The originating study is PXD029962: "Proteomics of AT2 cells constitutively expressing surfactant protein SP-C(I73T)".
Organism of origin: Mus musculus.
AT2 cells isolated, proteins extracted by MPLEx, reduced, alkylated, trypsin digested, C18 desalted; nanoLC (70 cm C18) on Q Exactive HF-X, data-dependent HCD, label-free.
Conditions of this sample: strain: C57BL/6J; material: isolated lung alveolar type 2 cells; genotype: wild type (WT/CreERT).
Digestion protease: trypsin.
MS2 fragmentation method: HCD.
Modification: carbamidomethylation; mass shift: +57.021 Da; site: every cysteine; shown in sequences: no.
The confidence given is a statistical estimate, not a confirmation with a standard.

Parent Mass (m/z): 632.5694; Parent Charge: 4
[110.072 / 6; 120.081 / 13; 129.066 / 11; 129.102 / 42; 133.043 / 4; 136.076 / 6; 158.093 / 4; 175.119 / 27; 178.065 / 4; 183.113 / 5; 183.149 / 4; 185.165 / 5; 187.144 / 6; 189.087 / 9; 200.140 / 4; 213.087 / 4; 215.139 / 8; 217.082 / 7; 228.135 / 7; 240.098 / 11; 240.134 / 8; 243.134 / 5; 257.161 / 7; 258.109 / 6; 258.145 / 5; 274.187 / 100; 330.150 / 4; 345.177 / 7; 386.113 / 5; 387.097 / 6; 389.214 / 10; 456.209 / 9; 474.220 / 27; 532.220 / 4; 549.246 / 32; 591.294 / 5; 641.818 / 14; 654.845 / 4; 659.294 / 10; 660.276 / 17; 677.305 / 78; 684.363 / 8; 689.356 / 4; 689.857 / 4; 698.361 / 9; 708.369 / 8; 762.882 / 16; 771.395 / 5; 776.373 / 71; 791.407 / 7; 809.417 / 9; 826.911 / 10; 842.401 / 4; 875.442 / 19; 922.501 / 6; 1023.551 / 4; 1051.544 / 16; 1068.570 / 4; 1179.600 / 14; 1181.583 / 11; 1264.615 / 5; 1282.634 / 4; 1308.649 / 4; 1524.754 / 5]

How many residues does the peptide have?
The peptide is 21 residues long.

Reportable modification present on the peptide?
Negative.

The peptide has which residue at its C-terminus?
The residue is arginine (R).

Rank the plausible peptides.
SEKEPDRPLETLEQVVQCDVR
P(correct): 0.99
Alternative assignments: n/a

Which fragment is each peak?
133.043 -> imm. C(cam), 158.093 -> y_1-NH3, 175.119 -> y_1, 187.144 -> int TL-CO, 189.087 -> a_2, 200.140 -> int QV-CO, 213.087 -> int PD, 215.139 -> int TL, 217.082 -> b_2, 228.135 -> int QV, 240.098 -> int EQ-H2O, 240.134 -> int EK-H2O, 243.134 -> int LE, 257.161 -> y_2-NH3, 258.109 -> int EQ, 258.145 -> int EK, 274.187 -> y_2, 330.150 -> y_5-H2O(2+), 345.177 -> b_3, 389.214 -> y_3, 456.209 -> b_4-H2O, 474.220 -> b_4, 532.220 -> y_4-NH3, 549.246 -> y_4, 591.294 -> b_10(2+), 641.818 -> b_11(2+), 659.294 -> y_5-H2O, 660.276 -> y_5-NH3, 677.305 -> y_5, 689.356 -> b_12-H2O(2+), 689.857 -> b_12-H2O(2+)+i, 698.361 -> b_12(2+), 708.369 -> int PDRPLE, 762.882 -> b_13(2+), 776.373 -> y_6, 826.911 -> b_14(2+), 842.401 -> b_7, 875.442 -> y_7, 1181.583 -> b_10, 1264.615 -> b_11-H2O, 1282.634 -> b_11, 1524.754 -> b_13

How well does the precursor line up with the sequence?
The calculated value is m/z 632.5669, and the resulting error is +4.0 ppm.

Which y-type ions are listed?
y1, y2, y3, y4, y5, y6 and y7.